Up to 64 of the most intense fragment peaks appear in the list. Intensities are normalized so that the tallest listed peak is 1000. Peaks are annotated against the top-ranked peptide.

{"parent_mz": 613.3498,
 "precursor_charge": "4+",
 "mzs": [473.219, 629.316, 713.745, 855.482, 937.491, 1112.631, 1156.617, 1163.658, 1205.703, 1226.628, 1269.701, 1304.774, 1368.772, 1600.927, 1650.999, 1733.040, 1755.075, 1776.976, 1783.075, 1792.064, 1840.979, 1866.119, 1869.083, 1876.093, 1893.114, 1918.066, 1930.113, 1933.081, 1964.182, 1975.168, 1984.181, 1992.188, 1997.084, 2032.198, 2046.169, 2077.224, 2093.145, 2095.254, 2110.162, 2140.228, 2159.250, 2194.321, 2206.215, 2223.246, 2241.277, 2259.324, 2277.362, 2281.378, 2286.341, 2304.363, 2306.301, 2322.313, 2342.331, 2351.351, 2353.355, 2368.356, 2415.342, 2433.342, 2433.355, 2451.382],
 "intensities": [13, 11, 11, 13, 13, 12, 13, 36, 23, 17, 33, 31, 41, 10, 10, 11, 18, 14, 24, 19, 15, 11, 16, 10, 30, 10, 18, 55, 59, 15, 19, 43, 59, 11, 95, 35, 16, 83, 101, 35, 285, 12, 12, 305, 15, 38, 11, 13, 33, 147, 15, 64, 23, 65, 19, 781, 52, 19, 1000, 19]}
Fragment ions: 1156.617: y9, 1269.701: y10 +I, 1368.772: y11 +V, 1840.979: y15, 1997.084: y16 +R, 2110.162: y17 +I, 2223.246: y18 +L, 2322.313: y19 +V, 1205.703: y10-CH4SO, 1304.774: y11-CH4SO, 1776.976: y15-CH4SO, 1933.081: y16-CH4SO, 2046.169: y17-CH4SO, 2093.145: y17-NH3, 2159.250: y18-CH4SO, 2206.215: y18-NH3, 937.491: b8-NH3, 1163.658: b10-H2O, 1792.064: b15-H2O, 1893.114: b16-H2O, 1992.188: b17-H2O, 473.219: PC[Carbamidomethyl]SK internal
Peptide call: QVLIRPC[Carbamidomethyl]SKVIVRFLTVM[Oxidation]M[Oxidation]K
Chance of being right: 0.90
Mods: carbamidomethylation on C7, oxidation on M18 and oxidation on M19
Molecular formula: C109H192N30O27S3
Theoretical neutral mass: 2449.3735 Da
Precursor mass error: -1.4 ppm
Explained intensity: 33%
Bond coverage: 8 of 19
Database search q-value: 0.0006
Source protein: Small ribosomal subunit protein uS8 (Rps15a, P62245)
Protein positions: 24-43
Species: Mus musculus
Residues the ladder does not order: P6-K9, V12-K20

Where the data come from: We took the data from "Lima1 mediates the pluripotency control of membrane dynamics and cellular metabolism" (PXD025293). The sample comes from Mus musculus. Conditions of this sample: treatment: proximity-dependent biotinylation of Lima1 interactors; extract: anti-biotin antibody enrichment of biotinylated peptides. The digestion used trypsin. Measurements were performed with timsTOF Pro as the instrument. Fragment peaks have been charge-reduced to 1+ wherever their charge could be determined.